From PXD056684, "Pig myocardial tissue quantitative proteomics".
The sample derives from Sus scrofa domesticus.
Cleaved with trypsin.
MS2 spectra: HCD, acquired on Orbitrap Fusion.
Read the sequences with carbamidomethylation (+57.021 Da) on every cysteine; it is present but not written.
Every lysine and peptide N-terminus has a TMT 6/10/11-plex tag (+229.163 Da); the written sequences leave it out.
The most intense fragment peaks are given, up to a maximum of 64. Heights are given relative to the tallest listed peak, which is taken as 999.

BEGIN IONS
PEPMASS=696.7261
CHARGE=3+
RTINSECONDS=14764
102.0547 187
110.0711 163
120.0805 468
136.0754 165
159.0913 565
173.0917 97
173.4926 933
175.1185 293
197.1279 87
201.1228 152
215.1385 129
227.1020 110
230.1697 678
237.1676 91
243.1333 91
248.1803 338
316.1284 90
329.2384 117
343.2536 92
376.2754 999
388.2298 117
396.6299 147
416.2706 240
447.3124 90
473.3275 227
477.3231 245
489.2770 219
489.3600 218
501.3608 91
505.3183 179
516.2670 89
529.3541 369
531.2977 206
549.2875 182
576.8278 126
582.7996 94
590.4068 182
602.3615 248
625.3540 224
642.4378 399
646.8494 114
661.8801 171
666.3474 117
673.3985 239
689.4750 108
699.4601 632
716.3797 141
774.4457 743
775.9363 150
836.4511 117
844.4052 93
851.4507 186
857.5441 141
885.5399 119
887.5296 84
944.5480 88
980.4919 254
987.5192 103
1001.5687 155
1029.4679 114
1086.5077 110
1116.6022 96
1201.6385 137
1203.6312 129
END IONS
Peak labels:
175.12	y1 +R
388.23	y4 +AAA
489.28	y5 +T
602.36	y6 +L
673.40	y7 +A
774.45	y8 +T
887.53	y9 +I
944.55	y10 +G
1001.57	y11 +G
1116.60	y12 +D
1203.63	y13 +S
329.24	b1 +V
416.27	b2 +S
529.35	b3 +L
642.44	b4 +L
699.46	b5 +G
885.54	b6 +W
1201.64	b10
501.36	a3
857.54	a6
159.09	imm W
230.17	intact tag
Possible peptides:
* VSLLGWSDGGITALTAAAR (confidence 99%)
Mods: only the fixed ones | Monoisotopic mass: 2087.1578 Da | Precursor error: -0.6 ppm | Backbone bonds with an ion: 16 of 18 | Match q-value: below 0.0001 | Neutral mass: 2087.156 Da | Order not fixed by the main ion series: none
Looks chimeric with: SVDGQEDSIWELLNQAQEHFGR (4+), giving y4 516.27, b3 531.30, b5 716.38, y7 844.41, y9 1086.51